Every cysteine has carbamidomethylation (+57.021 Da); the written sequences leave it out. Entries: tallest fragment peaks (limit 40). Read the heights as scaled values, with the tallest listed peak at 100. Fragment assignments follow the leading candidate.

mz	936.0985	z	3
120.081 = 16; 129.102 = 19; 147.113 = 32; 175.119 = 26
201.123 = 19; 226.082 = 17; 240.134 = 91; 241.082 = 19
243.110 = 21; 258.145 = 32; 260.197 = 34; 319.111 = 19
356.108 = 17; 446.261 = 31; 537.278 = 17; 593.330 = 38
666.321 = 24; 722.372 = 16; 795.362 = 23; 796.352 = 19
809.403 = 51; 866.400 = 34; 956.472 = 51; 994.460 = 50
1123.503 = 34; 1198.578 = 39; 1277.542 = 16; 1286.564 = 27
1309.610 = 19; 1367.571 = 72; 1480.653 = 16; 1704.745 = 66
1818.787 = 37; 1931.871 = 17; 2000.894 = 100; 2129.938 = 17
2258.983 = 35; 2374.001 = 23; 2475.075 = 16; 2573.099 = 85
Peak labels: 147.113 (y1), 260.197 (y2), 446.261 (y4), 593.330 (y5), 722.372 (y6), 809.403 (y7), 956.472 (y8), 1198.578 (y10), 537.278 (b5), 666.321 (b6), 795.362 (b7), 866.400 (b8), 994.460 (b9), 1123.503 (b10), 1367.571 (b12), 1480.653 (b13), 129.102 (y1-18), 1309.610 (y11-17), 796.352 (b14-17^2), 1704.745 (b15-18), 243.110 (internal QN), 120.081 (immonium F)
Peptide candidates:
1. VSNVHEEAQEEDIQNQFSEFGEIK	99%
Precursor error: +0.3 ppm
Observed mass: 2805.274 Da

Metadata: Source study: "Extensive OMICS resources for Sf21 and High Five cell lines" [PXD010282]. Species listed for the study: Spodoptera frugiperda and Trichoplusia ni. Experimental condition: strain: Sf21; material: cells; extract: tryptic peptides, high pH reversed-phase prefractionated; method: MaxQuant Andromeda peak list, HCD FTMS. Proteolysis: trypsin. Fragment peaks have been charge-reduced to 1+ wherever their charge could be determined.